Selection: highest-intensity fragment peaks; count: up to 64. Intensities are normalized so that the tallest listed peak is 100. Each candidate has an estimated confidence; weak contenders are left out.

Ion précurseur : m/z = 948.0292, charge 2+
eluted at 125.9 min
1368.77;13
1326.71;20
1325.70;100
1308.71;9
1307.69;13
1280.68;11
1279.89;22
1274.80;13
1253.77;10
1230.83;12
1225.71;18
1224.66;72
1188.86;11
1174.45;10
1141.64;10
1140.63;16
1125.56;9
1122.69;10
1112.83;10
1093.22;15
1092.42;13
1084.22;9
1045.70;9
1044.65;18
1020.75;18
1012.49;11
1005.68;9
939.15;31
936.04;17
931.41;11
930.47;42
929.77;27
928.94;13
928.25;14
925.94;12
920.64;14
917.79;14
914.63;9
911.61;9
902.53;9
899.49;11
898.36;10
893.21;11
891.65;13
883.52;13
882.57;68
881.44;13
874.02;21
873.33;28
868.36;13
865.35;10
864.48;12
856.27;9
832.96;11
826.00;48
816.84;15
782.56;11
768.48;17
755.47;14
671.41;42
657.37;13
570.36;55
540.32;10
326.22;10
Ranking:
#1 LAGGEVDLKNQVTPLDIL | high, 99%
Modifications: none | Elemental formula: C84H143N21O28 | Precursor error: +1.4 ppm | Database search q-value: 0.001 | Organism: Homo sapiens | Observed mass: 1894.044 Da | Residues the ladder does not order: A2-V6, N10-Q11, P14-D16
Peak assignments: [(570.36, "y5"), (671.41, "y6 +T"), (1012.49, "y9 +NQV"), (1140.63, "y10 +K"), (1253.77, "y11 +L"), (1368.77, "y12 +D"), (891.65, "y17²⁺"), (755.47, "b8"), (1125.56, "b11 +KNQ"), (1224.66, "b12 +V"), (1325.70, "b13 +T"), (826.00, "b16²⁺ +PLD"), (1122.69, "y10-H2O"), (1307.69, "b13-H2O"), (882.57, "b17²⁺ or y17-H2O²⁺"), (939.15, "p-H2O²⁺"), (1141.64, "y10 M+1"), (1225.71, "b12 M+1"), (1326.71, "b13 M+1")]

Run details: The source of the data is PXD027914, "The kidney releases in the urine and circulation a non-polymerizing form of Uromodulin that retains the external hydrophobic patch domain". Sample species: Homo sapiens. The study asks whether a non-polymerizing form of uromodulin that keeps the external hydrophobic patch (THP+EHP) exists in urine and serum. Uromodulin was immunoprecipitated from human urine (after removing polymerizing THP) or from serum and digested with trypsin or chymotrypsin to map its C terminus by LC-MS/MS with different fragmentation modes. Conditions of this sample: method: Orbitrap Fusion Lumos, chymotrypsin digest, CID. For digestion, chymotrypsin was used. Fragmentation = CID. MS2 resolution: low (0.5 m/z tolerance).